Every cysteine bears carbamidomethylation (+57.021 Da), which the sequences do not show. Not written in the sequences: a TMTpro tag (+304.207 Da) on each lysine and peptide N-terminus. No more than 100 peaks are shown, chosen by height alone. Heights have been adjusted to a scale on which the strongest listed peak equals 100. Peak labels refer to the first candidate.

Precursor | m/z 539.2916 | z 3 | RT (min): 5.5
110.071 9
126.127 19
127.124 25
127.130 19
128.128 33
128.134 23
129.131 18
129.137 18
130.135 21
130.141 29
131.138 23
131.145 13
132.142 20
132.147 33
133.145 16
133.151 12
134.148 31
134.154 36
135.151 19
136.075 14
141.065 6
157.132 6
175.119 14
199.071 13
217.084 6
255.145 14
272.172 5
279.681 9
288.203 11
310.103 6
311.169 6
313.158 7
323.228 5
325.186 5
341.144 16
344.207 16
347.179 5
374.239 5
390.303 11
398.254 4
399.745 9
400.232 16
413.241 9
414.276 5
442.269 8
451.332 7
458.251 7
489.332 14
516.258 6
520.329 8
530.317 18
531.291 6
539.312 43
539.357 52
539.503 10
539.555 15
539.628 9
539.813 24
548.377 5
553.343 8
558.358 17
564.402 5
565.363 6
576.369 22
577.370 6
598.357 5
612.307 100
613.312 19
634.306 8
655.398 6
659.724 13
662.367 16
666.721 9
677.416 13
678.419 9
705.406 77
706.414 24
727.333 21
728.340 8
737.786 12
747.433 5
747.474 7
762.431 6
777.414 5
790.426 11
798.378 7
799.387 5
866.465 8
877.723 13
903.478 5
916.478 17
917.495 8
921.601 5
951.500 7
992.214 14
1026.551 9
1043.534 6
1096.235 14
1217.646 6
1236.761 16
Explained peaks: 175.119 (y1), 272.172 (y2), 400.232 (y3), 612.307 (y5), 727.333 (y6), 798.378 (y7), 489.332 (b2), 576.369 (b3), 705.406 (b4), 255.145 (y2-NH3), 558.358 (b3-H2O), 390.303 (a1), 548.377 (a3), 677.416 (a4), 341.144 (internal-PDQ), 126.127 (reporter), 127.124 (reporter), 127.130 (reporter), 128.128 (reporter), 128.134 (reporter), 129.131 (reporter), 129.137 (reporter), 130.135 (reporter), 130.141 (reporter), 131.138 (reporter), 131.145 (reporter), 132.142 (reporter), 132.147 (reporter), 133.145 (reporter), 133.151 (reporter), 134.148 (reporter), 134.154 (reporter), 135.151 (reporter), 577.370 (b3 isotope), 613.312 (y5 isotope), 678.419 (a4 isotope), 706.414 (b4 isotope), 728.340 (y6 isotope), 799.387 (y7 isotope)
Putative IDs: {"LASELADPDQPR": "near certain, 99%"}
Modified residues: only the fixed ones; Formula: C63[13C]7H115N17[15N]2O24; Precursor mass error: -0.5 ppm; Explained intensity: 57%; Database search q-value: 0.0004; Source protein: Sodium-dependent phosphate transporter 2 (SLC20A2, Q08357); Location: 456-467; Protein's organism: Homo sapiens; Measured neutral mass: 1614.853 Da; Order not fixed by the main ion series: L1-A2, P8-D9

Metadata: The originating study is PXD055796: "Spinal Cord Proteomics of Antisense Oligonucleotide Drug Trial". Sample organism: Homo sapiens. Recorded for this sample: run type: fraction series; material: spinal cord tissue; extract: high-pH reversed-phase peptide fraction; fraction: 49. Proteolysis: trypsin. Instrument: Orbitrap Astral, HCD.